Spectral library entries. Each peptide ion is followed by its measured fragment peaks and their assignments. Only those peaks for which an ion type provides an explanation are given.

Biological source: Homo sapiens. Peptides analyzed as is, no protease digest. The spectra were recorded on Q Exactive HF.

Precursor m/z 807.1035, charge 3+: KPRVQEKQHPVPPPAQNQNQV
228.1369 ... 18 = y2-H2O | 491.2645 ... 13 = internal KQHP | 566.3315 ... 27 = b9²⁺ | 605.2978 ... 10 = internal PPPAQN | 614.8355 ... 9 = b10²⁺
664.3860 ... 100 = b11²⁺ | 712.9138 ... 12 = b12²⁺ | 761.4429 ... 27 = b13²⁺ | 801.4132 ... 13 = y7 | 845.4884 ... 37 = b15²⁺
845.9765 ... 25 = b15²⁺ isotope | 966.5256 ... 27 = b17²⁺ | 1030.5466 ... 24 = b18²⁺ | 1031.0527 ... 36 = b18²⁺ isotope | 1075.5173 ... 15 = y10-NH3
1087.5636 ... 22 = b19²⁺ | 1088.0826 ... 22 = b19²⁺ isotope | 1092.5360 ... 30 = y10 | 1131.6179 ... 13 = b9 | 1327.7500 ... 44 = b11
1328.7335 ... 24 = b11 isotope
Assignment confidence: high, 99%

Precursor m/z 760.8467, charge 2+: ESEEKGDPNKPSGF
157.0988 ... 8 = internal PS-CO | 185.0931 ... 20 = internal PS | 189.0877 ... 9 = a2 | 199.0725 ... 10 = b2-H2O | 212.1032 ... 14 = internal PN
217.0826 ... 9 = b2 | 241.0834 ... 9 = internal EE-H2O | 242.1130 ... 9 = internal PSG | 259.0934 ... 12 = internal EE | 310.1334 ... 8 = y3
328.1129 ... 22 = b3-H2O | 340.1974 ... 32 = internal PNK | 346.1254 ... 11 = b3 | 407.1925 ... 100 = y4 | 408.1908 ... 13 = y4 isotope
475.1663 ... 9 = b4 | 523.7686 ... 14 = y10²⁺ | 535.2969 ... 12 = y5 | 588.2927 ... 9 = y11²⁺ | 606.2686 ... 7 = b11²⁺
660.2659 ... 8 = b6 | 678.3079 ... 12 = b13²⁺ | 696.3195 ... 12 = y13²⁺ | 746.3821 ... 68 = y7 | 751.8565 ... 57 = precursor-H2O²⁺
752.3440 ... 44 = precursor-NH3²⁺ | 757.3093 ... 41 = b7-H2O | 775.3064 ... 64 = b7 | 918.4261 ... 26 = y9 | 1046.5304 ... 16 = y10
1096.4934 ... 14 = b10-H2O | 1097.4692 ... 10 = b10-NH3 | 1114.5054 ... 36 = b10 | 1175.5654 ... 8 = y11
Assignment confidence: high, 99%

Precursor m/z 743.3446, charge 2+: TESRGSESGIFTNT
120.0809 ... 60 = Imm-F | 203.1028 ... 11 = a2 | 216.0973 ... 56 = y2-H2O | 217.0807 ... 42 = y2-NH3 | 234.1072 ... 31 = y2
317.1430 ... 25 = y3-H2O | 318.1278 ... 29 = b3 | 335.1563 ... 14 = y3 | 446.1978 ... 9 = b9²⁺ | 464.2140 ... 9 = y4-H2O
465.2023 ... 14 = y4-NH3 | 734.3424 ... 7 = precursor-H2O²⁺ | 734.8380 ... 8 = precursor-NH3²⁺ | 747.3299 ... 14 = b7 | 834.3580 ... 8 = b8
891.3829 ... 37 = b9 | 976.4675 ... 46 = a10 | 1004.4641 ... 100 = b10 | 1123.5391 ... 28 = a11 | 1151.5344 ... 53 = b11
Assignment confidence: high, 99%